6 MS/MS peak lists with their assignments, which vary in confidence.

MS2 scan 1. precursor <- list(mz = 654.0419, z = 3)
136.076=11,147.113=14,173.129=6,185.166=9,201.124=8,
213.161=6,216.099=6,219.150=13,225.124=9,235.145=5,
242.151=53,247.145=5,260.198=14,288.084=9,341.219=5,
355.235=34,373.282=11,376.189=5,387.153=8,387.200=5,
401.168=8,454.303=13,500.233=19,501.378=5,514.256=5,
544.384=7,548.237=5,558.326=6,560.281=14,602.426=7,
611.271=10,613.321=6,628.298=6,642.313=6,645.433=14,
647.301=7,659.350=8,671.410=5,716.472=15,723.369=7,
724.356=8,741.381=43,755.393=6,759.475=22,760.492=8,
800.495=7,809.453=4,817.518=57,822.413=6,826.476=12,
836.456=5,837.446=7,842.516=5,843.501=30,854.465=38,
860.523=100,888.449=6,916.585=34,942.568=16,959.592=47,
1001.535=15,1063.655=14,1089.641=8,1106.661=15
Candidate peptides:
1) IQLVGDDLFVTNTK(carb)ILK (prob. 0.90)
Backbone bonds with an ion: 13 of 16
Observed mass: 1959.104 Da
Assignments:
136.076=11 [?],147.113=14 [y1],173.129=6 [internal VT-CO],185.166=9 [internal LV-CO],201.124=8 [internal VT],
213.161=6 [internal LV],216.099=6 [internal TN],219.150=13 [internal FV-CO],225.124=9 [b2-NH3],235.145=5 [?],
242.151=53 [b2],247.145=5 [internal FV],260.198=14 [y2],288.084=9 [internal GDD],341.219=5 [internal QLV],
355.235=34 [b3],373.282=11 [y3],376.189=5 [internal DLF],387.153=8 [internal VGDD],387.200=5 [internal NTK(carb)],
401.168=8 [internal GDDL],454.303=13 [b4],500.233=19 [?],501.378=5 [?],514.256=5 [?],
544.384=7 [y4],548.237=5 [?],558.326=6 [?],560.281=14 [?],602.426=7 [?],
611.271=10 [?],613.321=6 [?],628.298=6 [?],642.313=6 [?],645.433=14 [y5],
647.301=7 [?],659.350=8 [?],671.410=5 [?],716.472=15 [?],723.369=7 [b7-H2O],
724.356=8 [b7-NH3],741.381=43 [b7],755.393=6 [?],759.475=22 [y6],760.492=8 [?],
800.495=7 [?],809.453=4 [?],817.518=57 [?],822.413=6 [?],826.476=12 [a8],
836.456=5 [b8-H2O],837.446=7 [b8-NH3],842.516=5 [y7-H2O],843.501=30 [y7-NH3],854.465=38 [b8],
860.523=100 [y7],888.449=6 [?],916.585=34 [?],942.568=16 [y8-NH3],959.592=47 [y8],
1001.535=15 [b9],1063.655=14 [?],1089.641=8 [y9-NH3],1106.661=15 [y9]

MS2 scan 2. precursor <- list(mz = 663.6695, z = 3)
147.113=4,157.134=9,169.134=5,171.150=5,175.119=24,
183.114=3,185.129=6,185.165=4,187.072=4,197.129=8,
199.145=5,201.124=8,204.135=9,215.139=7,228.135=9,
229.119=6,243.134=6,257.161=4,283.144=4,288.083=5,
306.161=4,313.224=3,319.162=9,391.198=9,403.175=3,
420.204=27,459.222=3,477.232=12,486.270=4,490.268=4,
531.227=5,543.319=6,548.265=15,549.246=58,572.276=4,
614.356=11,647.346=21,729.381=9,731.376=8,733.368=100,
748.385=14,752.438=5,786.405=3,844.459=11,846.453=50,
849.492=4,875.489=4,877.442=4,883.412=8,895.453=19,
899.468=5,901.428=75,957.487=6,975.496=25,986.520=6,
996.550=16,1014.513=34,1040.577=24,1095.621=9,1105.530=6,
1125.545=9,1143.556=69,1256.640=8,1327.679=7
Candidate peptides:
1) KALTEAN(deam)GDIELAIENMR (prob. 0.99)
Backbone bonds with an ion: 14 of 17
Observed mass: 1987.987 Da
Assignments:
147.113=4 [?],157.134=9 [internal AL-CO],169.134=5 [?],171.150=5 [?],175.119=24 [y1],
183.114=3 [b2-NH3],185.129=6 [internal AL],185.165=4 [?],187.072=4 [internal AN(deam)],197.129=8 [internal LT-H2O],
199.145=5 [?],201.124=8 [internal DI-CO],204.135=9 [?],215.139=7 [internal LT],228.135=9 [?],
229.119=6 [internal DI],243.134=6 [internal IE],257.161=4 [?],283.144=4 [?],288.083=5 [internal N(deam)GD],
306.161=4 [y2],313.224=3 [b3],319.162=9 [?],391.198=9 [?],403.175=3 [y3-NH3],
420.204=27 [y3],459.222=3 [?],477.232=12 [?],486.270=4 [?],490.268=4 [?],
531.227=5 [?],543.319=6 [b5],548.265=15 [?],549.246=58 [y4],572.276=4 [b11^2],
614.356=11 [b6],647.346=21 [?],729.381=9 [b7],731.376=8 [?],733.368=100 [y6],
748.385=14 [?],752.438=5 [?],786.405=3 [b8],844.459=11 [?],846.453=50 [y7],
849.492=4 [?],875.489=4 [?],877.442=4 [?],883.412=8 [b9-H2O],895.453=19 [?],
899.468=5 [?],901.428=75 [b9],957.487=6 [y8-H2O],975.496=25 [y8],986.520=6 [a10],
996.550=16 [?],1014.513=34 [b10],1040.577=24 [?],1095.621=9 [?],1105.530=6 [?],
1125.545=9 [b11-H2O],1143.556=69 [b11],1256.640=8 [b12],1327.679=7 [b13]

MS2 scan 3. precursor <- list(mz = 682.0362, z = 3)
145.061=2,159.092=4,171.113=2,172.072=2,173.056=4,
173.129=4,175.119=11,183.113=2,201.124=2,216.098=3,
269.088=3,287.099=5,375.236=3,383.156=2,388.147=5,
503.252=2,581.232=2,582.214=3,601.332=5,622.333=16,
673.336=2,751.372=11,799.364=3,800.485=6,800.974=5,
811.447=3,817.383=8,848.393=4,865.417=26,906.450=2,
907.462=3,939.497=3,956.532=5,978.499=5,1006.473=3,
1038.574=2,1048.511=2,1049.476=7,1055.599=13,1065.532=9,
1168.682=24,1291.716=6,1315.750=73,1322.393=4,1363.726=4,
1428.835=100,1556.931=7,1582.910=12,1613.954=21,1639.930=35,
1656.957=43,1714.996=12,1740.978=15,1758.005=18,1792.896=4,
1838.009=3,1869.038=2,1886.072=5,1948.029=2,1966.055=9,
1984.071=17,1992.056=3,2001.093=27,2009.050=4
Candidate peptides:
1) DGNTGK(carb)LFIVQARPETVR (prob. 0.90)
Backbone bonds with an ion: 11 of 17
Observed mass: 2043.087 Da
Assignments:
145.061=2 [a2],159.092=4 [?],171.113=2 [?],172.072=2 [internal GN],173.056=4 [b2],
173.129=4 [internal TV-CO],175.119=11 [y1],183.113=2 [internal TV-H2O],201.124=2 [internal TV],216.098=3 [internal NT],
269.088=3 [b3-H2O],287.099=5 [b3],375.236=3 [y3],383.156=2 [?],388.147=5 [b4],
503.252=2 [?],581.232=2 [?],582.214=3 [?],601.332=5 [y5],622.333=16 [?],
673.336=2 [?],751.372=11 [?],799.364=3 [?],800.485=6 [?],800.974=5 [?],
811.447=3 [y7-NH3],817.383=8 [?],848.393=4 [?],865.417=26 [?],906.450=2 [?],
907.462=3 [?],939.497=3 [y8-NH3],956.532=5 [y8],978.499=5 [?],1006.473=3 [?],
1038.574=2 [y9-NH3],1048.511=2 [?],1049.476=7 [?],1055.599=13 [y9],1065.532=9 [?],
1168.682=24 [y10],1291.716=6 [?],1315.750=73 [y11],1322.393=4 [?],1363.726=4 [?],
1428.835=100 [y12],1556.931=7 [?],1582.910=12 [y13-NH3],1613.954=21 [?],1639.930=35 [y14-NH3],
1656.957=43 [y14],1714.996=12 [?],1740.978=15 [y15-NH3],1758.005=18 [y15],1792.896=4 [?],
1838.009=3 [?],1869.038=2 [?],1886.072=5 [?],1948.029=2 [?],1966.055=9 [?],
1984.071=17 [?],1992.056=3 [?],2001.093=27 [?],2009.050=4 [?]

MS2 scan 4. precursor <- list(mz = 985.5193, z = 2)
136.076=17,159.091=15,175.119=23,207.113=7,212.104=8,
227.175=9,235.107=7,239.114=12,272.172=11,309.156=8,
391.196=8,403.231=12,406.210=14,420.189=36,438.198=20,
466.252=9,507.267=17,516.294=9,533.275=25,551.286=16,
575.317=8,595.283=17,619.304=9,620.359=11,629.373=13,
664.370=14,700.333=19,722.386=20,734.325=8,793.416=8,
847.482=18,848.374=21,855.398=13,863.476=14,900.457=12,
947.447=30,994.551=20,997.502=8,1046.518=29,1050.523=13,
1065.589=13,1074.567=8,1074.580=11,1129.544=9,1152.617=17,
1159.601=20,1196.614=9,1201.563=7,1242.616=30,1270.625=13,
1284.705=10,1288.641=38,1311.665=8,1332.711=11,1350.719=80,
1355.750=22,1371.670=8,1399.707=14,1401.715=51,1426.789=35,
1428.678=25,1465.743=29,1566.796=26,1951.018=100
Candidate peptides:
1) QPGATLIELVVNDSEGAQK isolated at M+1 (prob. 0.98)
Backbone bonds with an ion: 9 of 18
Observed mass: 1969.024 Da (M+1 peak)
Assignments:
136.076=17 [?],159.091=15 [?],175.119=23 [?],207.113=7 [?],212.104=8 [?],
227.175=9 [?],235.107=7 [?],239.114=12 [?],272.172=11 [?],309.156=8 [?],
391.196=8 [?],403.231=12 [y4],406.210=14 [?],420.189=36 [?],438.198=20 [b5-NH3],
466.252=9 [?],507.267=17 [?],516.294=9 [?],533.275=25 [?],551.286=16 [b6-NH3],
575.317=8 [?],595.283=17 [?],619.304=9 [y6],620.359=11 [?],629.373=13 [?],
664.370=14 [b7-NH3],700.333=19 [?],722.386=20 [?],734.325=8 [y7],793.416=8 [b8-NH3],
847.482=18 [?],848.374=21 [y8],855.398=13 [?],863.476=14 [?],900.457=12 [?],
947.447=30 [y9],994.551=20 [?],997.502=8 [?],1046.518=29 [y10],1050.523=13 [?],
1065.589=13 [?],1074.567=8 [?],1074.580=11 [?],1129.544=9 [?],1152.617=17 [?],
1159.601=20 [y11],1196.614=9 [?],1201.563=7 [?],1242.616=30 [?],1270.625=13 [y12-H2O],
1284.705=10 [?],1288.641=38 [y12],1311.665=8 [?],1332.711=11 [b13-H2O],1350.719=80 [b13],
1355.750=22 [?],1371.670=8 [?],1399.707=14 [?],1401.715=51 [y13],1426.789=35 [?],
1428.678=25 [?],1465.743=29 [?],1566.796=26 [b15],1951.018=100 [?]

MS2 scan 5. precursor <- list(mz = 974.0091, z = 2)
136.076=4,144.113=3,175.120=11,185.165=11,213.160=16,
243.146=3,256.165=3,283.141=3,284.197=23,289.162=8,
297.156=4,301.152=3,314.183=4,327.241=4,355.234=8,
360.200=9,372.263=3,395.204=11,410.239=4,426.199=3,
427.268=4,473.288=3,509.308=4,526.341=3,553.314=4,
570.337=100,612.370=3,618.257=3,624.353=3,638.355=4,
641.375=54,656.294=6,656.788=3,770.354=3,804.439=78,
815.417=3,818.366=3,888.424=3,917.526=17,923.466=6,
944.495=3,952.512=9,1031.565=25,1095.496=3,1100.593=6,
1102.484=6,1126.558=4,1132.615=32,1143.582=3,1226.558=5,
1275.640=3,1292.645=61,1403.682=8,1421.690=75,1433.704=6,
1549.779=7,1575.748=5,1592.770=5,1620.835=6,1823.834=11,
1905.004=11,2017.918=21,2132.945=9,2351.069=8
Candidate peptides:
1) VLAAK(carb)EC(cam)TNIYAPLANR (prob. 0.90)
Backbone bonds with an ion: 15 of 16
Observed mass: 1946.004 Da
Assignments:
136.076=4 [immonium Y],144.113=3 [?],175.120=11 [y1],185.165=11 [a2],213.160=16 [b2],
243.146=3 [internal AK(carb)],256.165=3 [internal LAA],283.141=3 [internal K(carb)E-H2O],284.197=23 [b3],289.162=8 [y2],
297.156=4 [?],301.152=3 [internal K(carb)E],314.183=4 [internal AAK(carb)],327.241=4 [a4],355.234=8 [b4],
360.200=9 [y3],372.263=3 [?],395.204=11 [?],410.239=4 [?],426.199=3 [?],
427.268=4 [internal LAAK(carb)],473.288=3 [y4],509.308=4 [b5-NH3],526.341=3 [b5],553.314=4 [y5-NH3],
570.337=100 [y5],612.370=3 [?],618.257=3 [?],624.353=3 [y6-NH3],638.355=4 [b6-NH3],
641.375=54 [y6],656.294=6 [?],656.788=3 [?],770.354=3 [?],804.439=78 [y7],
815.417=3 [b7],818.366=3 [?],888.424=3 [?],917.526=17 [y8],923.466=6 [?],
944.495=3 [?],952.512=9 [?],1031.565=25 [y9],1095.496=3 [?],1100.593=6 [?],
1102.484=6 [?],1126.558=4 [b10-NH3],1132.615=32 [y10],1143.582=3 [b10],1226.558=5 [?],
1275.640=3 [?],1292.645=61 [y11],1403.682=8 [y12-H2O],1421.690=75 [y12],1433.704=6 [?],
1549.779=7 [?],1575.748=5 [?],1592.770=5 [?],1620.835=6 [?],1823.834=11 [?],
1905.004=11 [?],2017.918=21 [?],2132.945=9 [?],2351.069=8 [?]

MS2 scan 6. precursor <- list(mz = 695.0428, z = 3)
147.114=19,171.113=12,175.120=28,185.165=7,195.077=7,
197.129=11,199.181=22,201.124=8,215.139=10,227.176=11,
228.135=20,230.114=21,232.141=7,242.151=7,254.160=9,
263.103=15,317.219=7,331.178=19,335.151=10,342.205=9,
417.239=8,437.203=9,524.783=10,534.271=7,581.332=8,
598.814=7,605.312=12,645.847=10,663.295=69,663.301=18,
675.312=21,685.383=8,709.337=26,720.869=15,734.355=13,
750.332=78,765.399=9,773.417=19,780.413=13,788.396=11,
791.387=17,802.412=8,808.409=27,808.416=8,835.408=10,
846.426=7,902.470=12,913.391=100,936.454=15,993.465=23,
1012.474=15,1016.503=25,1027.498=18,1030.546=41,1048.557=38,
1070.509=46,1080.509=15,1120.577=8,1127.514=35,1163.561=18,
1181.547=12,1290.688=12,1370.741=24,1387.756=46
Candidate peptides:
1) VAAK(cam)LAGLTGQNEDQNVGIK (prob. 0.30)
Observed mass: 2082.107 Da
Assignments:
147.114=19 [y1],171.113=12 [b2],175.120=28 [?],185.165=7 [?],195.077=7 [?],
197.129=11 [?],199.181=22 [?],201.124=8 [?],215.139=10 [?],227.176=11 [?],
228.135=20 [?],230.114=21 [?],232.141=7 [?],242.151=7 [b3],254.160=9 [?],
263.103=15 [?],317.219=7 [y3],331.178=19 [?],335.151=10 [?],342.205=9 [?],
417.239=8 [?],437.203=9 [?],524.783=10 [?],534.271=7 [?],581.332=8 [?],
598.814=7 [?],605.312=12 [?],645.847=10 [?],663.295=69 [?],663.301=18 [?],
675.312=21 [?],685.383=8 [?],709.337=26 [?],720.869=15 [?],734.355=13 [?],
750.332=78 [?],765.399=9 [?],773.417=19 [y7],780.413=13 [?],788.396=11 [?],
791.387=17 [?],802.412=8 [?],808.409=27 [?],808.416=8 [?],835.408=10 [?],
846.426=7 [?],902.470=12 [?],913.391=100 [?],936.454=15 [?],993.465=23 [?],
1012.474=15 [?],1016.503=25 [y9],1027.498=18 [?],1030.546=41 [?],1048.557=38 [?],
1070.509=46 [?],1080.509=15 [?],1120.577=8 [?],1127.514=35 [?],1163.561=18 [?],
1181.547=12 [?],1290.688=12 [?],1370.741=24 [?],1387.756=46 [?]

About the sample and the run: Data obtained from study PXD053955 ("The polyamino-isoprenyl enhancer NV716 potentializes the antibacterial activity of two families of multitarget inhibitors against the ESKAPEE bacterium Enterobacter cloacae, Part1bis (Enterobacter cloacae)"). The sample under study is from Enterobacter cloacae. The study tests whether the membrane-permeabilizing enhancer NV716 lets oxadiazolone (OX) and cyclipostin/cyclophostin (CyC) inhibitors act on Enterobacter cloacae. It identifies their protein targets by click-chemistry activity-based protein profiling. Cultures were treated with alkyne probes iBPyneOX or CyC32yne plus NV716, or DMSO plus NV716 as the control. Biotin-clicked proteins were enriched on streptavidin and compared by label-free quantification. The digest was prepared with trypsin. The instrument was Q Exactive Plus. Processing: isotope clusters collapsed and converted to charge 1; other peaks left as measured.